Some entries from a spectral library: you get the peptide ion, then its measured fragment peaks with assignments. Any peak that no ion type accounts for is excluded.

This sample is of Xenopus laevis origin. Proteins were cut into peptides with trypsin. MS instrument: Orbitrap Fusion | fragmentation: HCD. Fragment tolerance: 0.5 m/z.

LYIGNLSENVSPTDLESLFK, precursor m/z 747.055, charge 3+
129.1 → 37 <y1-18>;
136.1 → 59 <immonium Y>;
147.0 → 16 <y1>;
249.1 → 74 <a2>;
277.1 → 49 <b2>;
294.2 → 15 <y2>;
494.2 → 33 <y4>;
495.3 → 13 <y4 M+1>;
525.4 → 71 <y9(2+)>;
544.3 → 22 <b5-17>;
561.2 → 19 <b5>;
569.1 → 14 <y10(2+)>;
623.3 → 23 <y5>;
736.4 → 19 <y6>;
851.4 → 21 <y7>;
890.5 → 12 <b8>;
952.4 → 33 <y8>;
1004.5 → 33 <b9>;
1005.4 → 26 <b9 M+1>;
1049.6 → 100 <y9>;
1136.5 → 73 <y10>;
1137.5 → 55 <y10 M+1>
Confidence: 99%